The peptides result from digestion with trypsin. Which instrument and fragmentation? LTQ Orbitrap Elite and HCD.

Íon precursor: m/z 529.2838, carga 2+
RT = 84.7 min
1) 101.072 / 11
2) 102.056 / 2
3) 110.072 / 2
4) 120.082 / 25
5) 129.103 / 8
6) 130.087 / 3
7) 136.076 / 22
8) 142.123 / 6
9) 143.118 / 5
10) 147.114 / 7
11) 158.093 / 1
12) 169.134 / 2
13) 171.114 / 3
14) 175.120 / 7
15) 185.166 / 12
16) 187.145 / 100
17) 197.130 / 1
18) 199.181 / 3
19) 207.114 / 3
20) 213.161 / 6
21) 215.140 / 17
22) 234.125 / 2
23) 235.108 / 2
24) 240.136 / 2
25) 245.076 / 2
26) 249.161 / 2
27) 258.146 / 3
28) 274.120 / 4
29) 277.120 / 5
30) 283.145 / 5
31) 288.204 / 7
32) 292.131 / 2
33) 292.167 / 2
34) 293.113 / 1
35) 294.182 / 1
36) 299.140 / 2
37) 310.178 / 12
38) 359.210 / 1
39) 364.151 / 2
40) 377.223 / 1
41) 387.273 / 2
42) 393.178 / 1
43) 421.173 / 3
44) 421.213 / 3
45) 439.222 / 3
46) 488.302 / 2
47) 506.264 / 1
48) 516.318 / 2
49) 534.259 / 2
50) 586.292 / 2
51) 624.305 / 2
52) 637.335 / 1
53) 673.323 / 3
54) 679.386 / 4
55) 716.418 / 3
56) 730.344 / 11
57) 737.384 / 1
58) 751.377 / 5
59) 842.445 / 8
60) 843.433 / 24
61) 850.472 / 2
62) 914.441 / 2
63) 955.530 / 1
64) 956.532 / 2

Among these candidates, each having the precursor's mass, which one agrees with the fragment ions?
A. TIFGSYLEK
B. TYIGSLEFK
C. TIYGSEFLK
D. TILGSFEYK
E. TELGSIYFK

Candidate D, TILGSFEYK. Counting the matched b and y ions gives 4 for A, 2 for B, 3 for C, 8 for D and 2 for E.

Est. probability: 99%
Peaks accounted for:
  102.06 imm. E
  120.08 imm. F
  129.10 y1-H2O+
  130.09 y1-NH3+
  136.08 imm. Y
  143.12 internal LG-CO
  147.11 y1+
  171.11 internal LG
  187.15 a2+
  197.13 b2-H2O+
  207.11 internal SF-CO
  215.14 b2+
  235.11 internal SF
  240.14 internal LGS-H2O
  258.15 internal LGS
  274.12 internal GSF-H2O
  277.12 internal FE
  292.13 internal GSF
  292.17 y2-H2O+
  293.11 internal EY
  310.18 y2+
  364.15 internal SFE
  421.17 internal GSFE
  421.21 y3-H2O+
  439.22 y3+
  586.29 y4+
  673.32 y5+
  730.34 y6+
  843.43 y7+